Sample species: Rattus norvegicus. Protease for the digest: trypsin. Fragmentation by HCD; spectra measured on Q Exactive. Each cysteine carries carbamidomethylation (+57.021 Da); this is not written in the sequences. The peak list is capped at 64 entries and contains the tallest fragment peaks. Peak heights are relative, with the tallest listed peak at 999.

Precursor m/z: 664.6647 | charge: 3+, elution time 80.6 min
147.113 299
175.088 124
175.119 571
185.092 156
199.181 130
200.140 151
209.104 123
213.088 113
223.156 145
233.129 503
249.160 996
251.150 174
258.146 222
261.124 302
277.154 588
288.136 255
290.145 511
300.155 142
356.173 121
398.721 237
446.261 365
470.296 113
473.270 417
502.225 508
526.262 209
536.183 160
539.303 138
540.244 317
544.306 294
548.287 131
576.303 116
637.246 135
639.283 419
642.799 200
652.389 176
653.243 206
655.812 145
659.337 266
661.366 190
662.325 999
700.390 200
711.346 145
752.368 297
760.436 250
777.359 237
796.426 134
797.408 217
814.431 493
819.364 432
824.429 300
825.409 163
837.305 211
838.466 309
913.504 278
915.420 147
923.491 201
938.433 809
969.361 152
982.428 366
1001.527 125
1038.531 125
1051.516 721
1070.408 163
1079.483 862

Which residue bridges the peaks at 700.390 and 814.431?
Gap: 114.041 | Match: asparagine (N) | Residue mass: 114.043

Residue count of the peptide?
Residue count: 17.

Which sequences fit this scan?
{"KDLLTENVPYCDAPTQK": "99%"}

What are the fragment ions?
147.113 is y1+; 473.270 is y4+; 544.306 is y5+; 659.337 is y6+; 819.364 is y7+; 982.428 is y8+; 1079.483 is y9+; 540.244 is y9++; 470.296 is b4+; 700.390 is b6+; 814.431 is b7+; 913.504 is b8+; 258.146 is y2-NH3+; 796.426 is b7-H2O+; 797.408 is b7-NH3+; 536.183 is PYCD internal

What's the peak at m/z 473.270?
The ion at m/z 473.270 is y4+, corresponding to the last 4 residues (PTQK), charge 1+.

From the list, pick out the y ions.
y1, y4, y5, y6, y7, y8 and y9.